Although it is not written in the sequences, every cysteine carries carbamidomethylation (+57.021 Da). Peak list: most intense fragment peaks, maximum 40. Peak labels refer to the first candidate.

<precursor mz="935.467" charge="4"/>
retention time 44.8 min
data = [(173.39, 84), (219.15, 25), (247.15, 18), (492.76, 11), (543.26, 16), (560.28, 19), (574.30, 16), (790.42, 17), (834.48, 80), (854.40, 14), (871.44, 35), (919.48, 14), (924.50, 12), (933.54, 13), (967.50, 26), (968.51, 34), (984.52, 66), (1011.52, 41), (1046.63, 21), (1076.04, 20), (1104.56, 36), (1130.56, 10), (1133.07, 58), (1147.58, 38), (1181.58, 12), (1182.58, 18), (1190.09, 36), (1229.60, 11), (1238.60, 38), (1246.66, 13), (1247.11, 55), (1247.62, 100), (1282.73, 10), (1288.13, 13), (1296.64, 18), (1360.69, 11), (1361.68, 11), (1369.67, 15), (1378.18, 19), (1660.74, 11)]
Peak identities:
219.15 a2
247.15 b2
543.26 b6-NH3
560.28 b6
834.48 y7
854.40 b9-NH3
871.44 b9
924.50 y16++
933.54 y8
967.50 b10-NH3
984.52 b10
1011.52 y18++
1046.63 y9
1076.04 y19++
1104.56 y20++
1130.56 b11-NH3
1133.07 y21++
1147.58 b11
1181.58 y22-NH3++
1190.09 y22++
1238.60 y23-NH3++
1246.66 b12
1247.11 y23++
1247.62 y23++ M+1
1288.13 y24-NH3++
1296.64 y24++
1360.69 b13
1361.68 b13 M+1
1369.67 y25-NH3++
1378.18 y25++
Hits:
1) FVAGNAPDVIYVNNGGESSTFMADHVLVPLNSYIK 0.90
Elemental formula: C169H256N42O52S
Matched intensity: 80%
Cleavages seen: 15 of 34
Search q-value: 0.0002
Precursor neutral mass: 3737.839 Da
Residues the ladder does not order: F1-V2, A3-A6, P7-V9, T20-V26, P29-K35

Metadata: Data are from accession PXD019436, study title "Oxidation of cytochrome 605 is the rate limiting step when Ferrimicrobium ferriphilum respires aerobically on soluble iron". The origin of the sample is Ferrimicrobium acidiphilum DSM 19497. The proteins had been digested by trypsin. For these measurements the instrument was Orbitrap Fusion and fragmentation was done by HCD.